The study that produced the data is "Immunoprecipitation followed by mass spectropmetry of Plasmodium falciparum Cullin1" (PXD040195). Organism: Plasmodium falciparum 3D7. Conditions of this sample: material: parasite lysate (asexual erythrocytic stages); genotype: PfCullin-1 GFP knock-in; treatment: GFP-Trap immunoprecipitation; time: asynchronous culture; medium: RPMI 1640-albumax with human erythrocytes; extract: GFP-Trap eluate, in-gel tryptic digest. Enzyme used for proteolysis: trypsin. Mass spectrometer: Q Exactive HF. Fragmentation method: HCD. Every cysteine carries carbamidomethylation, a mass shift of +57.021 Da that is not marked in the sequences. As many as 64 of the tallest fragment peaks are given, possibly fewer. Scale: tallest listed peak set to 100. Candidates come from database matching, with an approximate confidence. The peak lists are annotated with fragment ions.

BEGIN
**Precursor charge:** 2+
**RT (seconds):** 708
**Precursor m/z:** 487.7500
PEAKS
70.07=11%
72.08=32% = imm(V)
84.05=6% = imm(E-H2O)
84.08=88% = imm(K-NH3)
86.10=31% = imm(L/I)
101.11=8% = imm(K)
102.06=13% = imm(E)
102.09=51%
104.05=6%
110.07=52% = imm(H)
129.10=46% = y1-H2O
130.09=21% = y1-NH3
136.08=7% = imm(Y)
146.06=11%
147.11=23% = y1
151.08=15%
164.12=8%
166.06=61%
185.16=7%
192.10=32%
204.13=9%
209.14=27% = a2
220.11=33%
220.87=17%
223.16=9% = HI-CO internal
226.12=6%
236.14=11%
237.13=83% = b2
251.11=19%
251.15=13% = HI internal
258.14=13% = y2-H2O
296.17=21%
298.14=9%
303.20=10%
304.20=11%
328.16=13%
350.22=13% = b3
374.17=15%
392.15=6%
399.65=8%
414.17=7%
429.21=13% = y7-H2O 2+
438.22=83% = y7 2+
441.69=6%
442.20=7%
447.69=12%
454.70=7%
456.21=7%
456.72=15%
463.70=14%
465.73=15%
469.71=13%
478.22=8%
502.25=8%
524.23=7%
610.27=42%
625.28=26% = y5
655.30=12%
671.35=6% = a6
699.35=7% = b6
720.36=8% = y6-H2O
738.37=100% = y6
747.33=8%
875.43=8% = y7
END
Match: VHIEYGEK
Posterior probability: 99%
Modifications: none | Monoisotopic mass: 973.4869 Da | Error: -1.5 ppm | Backbone bonds with an ion: 5 of 7 | Source protein: Zinc finger protein, putative (PF3D7_1450400, Q8IKX2) | Neutral mass: 973.485 Da | Residues the ladder does not order: E4-G6